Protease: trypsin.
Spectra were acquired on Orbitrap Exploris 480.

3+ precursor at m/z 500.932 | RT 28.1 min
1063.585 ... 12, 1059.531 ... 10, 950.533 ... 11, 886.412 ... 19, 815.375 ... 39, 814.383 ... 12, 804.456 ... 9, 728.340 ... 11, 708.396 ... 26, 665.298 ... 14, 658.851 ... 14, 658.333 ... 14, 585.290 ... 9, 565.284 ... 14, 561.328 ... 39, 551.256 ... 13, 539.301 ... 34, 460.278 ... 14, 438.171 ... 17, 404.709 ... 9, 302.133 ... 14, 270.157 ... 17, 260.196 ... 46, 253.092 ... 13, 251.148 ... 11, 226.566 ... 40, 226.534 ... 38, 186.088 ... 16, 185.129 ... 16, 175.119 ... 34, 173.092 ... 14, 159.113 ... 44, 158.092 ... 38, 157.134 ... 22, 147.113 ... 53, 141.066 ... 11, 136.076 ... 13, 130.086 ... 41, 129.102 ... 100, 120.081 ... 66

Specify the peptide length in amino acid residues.
Residue count: 13.

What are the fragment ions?
120.081: immonium F
129.102: y(1)-H2O
130.086: y(1)-NH3
147.113: y(1)
158.092: a(2)
186.088: b(2)
260.196: y(2)
302.133: int(TAE)
438.171: b(4)
460.278: y(4)
551.256: b(5)
561.328: y(5)
665.298: b(6)
708.396: y(6)
950.533: y(8)

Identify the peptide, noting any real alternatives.
NADHLNKFTAELK
Estimated confidence: 99%

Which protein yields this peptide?
NAD-binding protein (FOMPIDRAFT_1032157, S8F5J6, Fomitopsis schrenkii), residues 38 to 50.

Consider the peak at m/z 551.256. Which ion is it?
The ion b(5) gives the peak at m/z 551.256; it corresponds to the first 5 residues (NADHL), charge 1+.